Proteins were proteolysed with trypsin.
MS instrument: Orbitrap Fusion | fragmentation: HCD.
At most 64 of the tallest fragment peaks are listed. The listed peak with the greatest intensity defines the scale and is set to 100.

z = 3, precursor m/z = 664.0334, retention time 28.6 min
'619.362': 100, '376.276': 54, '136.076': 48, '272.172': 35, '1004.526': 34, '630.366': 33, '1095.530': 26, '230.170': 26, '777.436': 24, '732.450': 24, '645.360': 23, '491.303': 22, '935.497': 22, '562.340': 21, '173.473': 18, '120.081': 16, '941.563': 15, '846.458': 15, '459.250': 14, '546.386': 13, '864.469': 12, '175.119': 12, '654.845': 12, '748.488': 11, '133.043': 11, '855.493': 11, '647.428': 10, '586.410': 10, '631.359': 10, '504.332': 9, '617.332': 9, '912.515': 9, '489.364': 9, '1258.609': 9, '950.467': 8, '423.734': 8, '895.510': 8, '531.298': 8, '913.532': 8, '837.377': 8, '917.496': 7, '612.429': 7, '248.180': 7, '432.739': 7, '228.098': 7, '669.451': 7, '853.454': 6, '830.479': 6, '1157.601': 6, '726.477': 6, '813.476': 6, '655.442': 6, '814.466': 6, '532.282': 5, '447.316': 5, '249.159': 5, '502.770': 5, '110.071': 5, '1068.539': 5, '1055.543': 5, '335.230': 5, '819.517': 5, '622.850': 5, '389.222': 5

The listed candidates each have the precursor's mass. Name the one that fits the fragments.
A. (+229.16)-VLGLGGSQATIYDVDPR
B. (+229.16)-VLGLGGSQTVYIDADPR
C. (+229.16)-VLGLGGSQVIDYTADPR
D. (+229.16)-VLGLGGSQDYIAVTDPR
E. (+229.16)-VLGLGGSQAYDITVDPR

C fits best.

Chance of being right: 99%
Fragment annotation: 175.119 y1; 272.172 y2; 837.377 y7; 950.467 y8; 612.429 b4; 669.451 b5; 726.477 b6; 941.563 b8; 136.076 Y immonium; 230.170 cleaved tag